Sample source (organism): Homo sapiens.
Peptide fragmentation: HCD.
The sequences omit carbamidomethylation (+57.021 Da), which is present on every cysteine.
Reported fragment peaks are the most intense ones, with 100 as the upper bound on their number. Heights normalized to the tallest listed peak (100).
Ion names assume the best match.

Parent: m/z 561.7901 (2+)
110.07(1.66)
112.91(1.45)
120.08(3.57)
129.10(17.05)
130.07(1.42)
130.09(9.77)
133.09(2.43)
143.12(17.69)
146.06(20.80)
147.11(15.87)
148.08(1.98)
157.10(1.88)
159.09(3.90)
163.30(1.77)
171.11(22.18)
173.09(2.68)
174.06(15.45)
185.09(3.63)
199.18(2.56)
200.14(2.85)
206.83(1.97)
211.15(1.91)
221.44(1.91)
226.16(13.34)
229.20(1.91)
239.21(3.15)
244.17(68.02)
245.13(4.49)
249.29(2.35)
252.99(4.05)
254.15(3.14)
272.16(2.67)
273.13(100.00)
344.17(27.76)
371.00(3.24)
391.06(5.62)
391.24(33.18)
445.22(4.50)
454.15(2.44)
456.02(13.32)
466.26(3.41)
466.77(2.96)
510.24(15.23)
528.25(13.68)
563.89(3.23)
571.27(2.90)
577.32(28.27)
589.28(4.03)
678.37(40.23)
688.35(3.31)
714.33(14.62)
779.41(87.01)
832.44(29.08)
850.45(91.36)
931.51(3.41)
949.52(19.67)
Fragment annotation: y1 +K at 147.11 | y2 +P at 244.17 | y3 +F at 391.24 | y4 +W at 577.32 | y5 +T at 678.37 | y6 +T at 779.41 | y7 +A at 850.45 | y8 +V at 949.52 | b1 +[Acetyl]-M at 174.06 | b2 +V at 273.13 | b3 +A at 344.17 | b4 +T at 445.22 | y1-H2O at 129.10 | y1-NH3 at 130.09 | y2-H2O at 226.16 | y7-H2O at 832.44 | y8-H2O at 931.51 | y8-H2O++ at 466.26 | b5-H2O at 528.25 | b6-H2O at 714.33 | a1 at 146.06 | a2 at 245.13 | internal VA-CO at 143.12 | internal VA at 171.11 | internal AT at 173.09 | internal VAT-H2O at 254.15 | internal VAT at 272.16 | imm(F) at 120.08 | imm(W) at 159.09
Top hit: [Acetyl]-MVATTWFPK (very high)
Modified residues: acetylation on the N-terminus | Calculated monoisotopic mass: 1121.5580 Da | Error: +6.8 ppm | Explained intensity: 88% | Bond coverage: 8 of 8 | Protein match: CMP-N-acetylneuraminate-beta-galactosamide-alpha-2,3-sialyltransferase 1 (ST3GAL1, Q11201) | Residues: 32-40 | Neutral mass: 1121.566 Da